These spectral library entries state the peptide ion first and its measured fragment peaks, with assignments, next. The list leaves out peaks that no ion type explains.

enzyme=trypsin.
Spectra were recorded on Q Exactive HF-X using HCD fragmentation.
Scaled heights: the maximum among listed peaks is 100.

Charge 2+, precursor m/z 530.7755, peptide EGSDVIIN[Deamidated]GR
573.344=100% y5
460.259=95% y4
232.143=83% y2
347.172=79% y3
371.124=66% b4-H2O
470.193=33% b5-H2O
175.121=24% y1
672.412=22% y6
169.063=13% b2-H2O
787.438=12% y7
256.096=11% b3-H2O
389.137=10% b4
102.057=10% a1
187.074=9% b2
874.468=9% y8
488.203=8% b5
187.110=7% int DV-CO
330.144=7% y3-NH3
215.105=6% int DV
931.498=6% y9
159.078=5% a2
203.069=4% int SD
Chance of being right: 0.99